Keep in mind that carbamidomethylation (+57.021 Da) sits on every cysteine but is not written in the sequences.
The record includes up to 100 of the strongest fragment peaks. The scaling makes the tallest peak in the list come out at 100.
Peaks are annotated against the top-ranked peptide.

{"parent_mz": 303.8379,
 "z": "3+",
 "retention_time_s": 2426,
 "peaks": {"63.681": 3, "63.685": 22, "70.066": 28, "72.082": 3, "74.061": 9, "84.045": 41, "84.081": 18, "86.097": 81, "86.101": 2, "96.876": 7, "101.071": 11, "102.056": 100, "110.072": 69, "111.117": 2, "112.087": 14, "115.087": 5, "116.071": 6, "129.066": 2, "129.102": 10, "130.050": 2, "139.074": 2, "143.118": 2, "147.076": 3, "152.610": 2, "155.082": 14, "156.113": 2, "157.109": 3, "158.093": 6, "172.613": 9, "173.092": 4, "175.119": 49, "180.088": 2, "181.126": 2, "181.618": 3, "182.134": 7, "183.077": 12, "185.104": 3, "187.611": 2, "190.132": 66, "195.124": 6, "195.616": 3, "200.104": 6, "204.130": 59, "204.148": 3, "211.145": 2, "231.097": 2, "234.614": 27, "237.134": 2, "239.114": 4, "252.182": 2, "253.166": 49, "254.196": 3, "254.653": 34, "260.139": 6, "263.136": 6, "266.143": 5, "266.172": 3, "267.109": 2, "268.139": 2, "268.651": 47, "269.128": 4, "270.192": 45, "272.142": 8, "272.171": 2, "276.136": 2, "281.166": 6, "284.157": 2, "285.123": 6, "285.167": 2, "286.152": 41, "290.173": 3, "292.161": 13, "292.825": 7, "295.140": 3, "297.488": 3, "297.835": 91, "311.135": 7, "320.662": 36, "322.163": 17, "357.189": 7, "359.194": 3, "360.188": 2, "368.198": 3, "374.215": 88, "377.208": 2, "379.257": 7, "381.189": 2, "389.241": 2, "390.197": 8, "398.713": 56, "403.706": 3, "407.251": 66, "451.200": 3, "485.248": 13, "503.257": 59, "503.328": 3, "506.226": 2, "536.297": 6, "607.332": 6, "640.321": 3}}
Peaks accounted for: y1 (175.119); y4 (503.257); y5 (640.321); y5(2+) (320.662); y6(2+) (377.208); b2 (270.192); b3 (407.251); b3(2+) (204.130); b6(2+) (368.198); y1-H2O (157.109); y1-NH3 (158.093); y2-H2O (286.152); y4-H2O (485.248); b2-H2O (252.182); b2-NH3 (253.166); b3-H2O (389.241); b3-H2O(2+) (195.124); b3-NH3(2+) (195.616); b6-H2O(2+) (359.194); a3 (379.257); p-H2O(3+) (297.835); int. AQ (200.104); Imm-E-H2O (84.045); Imm-L/I (86.097); Imm-Q (101.071); Imm-E (102.056); Imm-H (110.072); Imm-R-NH3 (112.087)
Sequence: RIHAQER
Confidence: 75%
Precursor neutral mass: 908.492 Da

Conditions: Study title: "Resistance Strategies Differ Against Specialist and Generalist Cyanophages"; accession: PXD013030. Conditions of this sample: organism: Synechococcus; treatment: cyanophage infection. Digestion protease: trypsin. The spectra come from Q Exactive, and fragmentation was by HCD.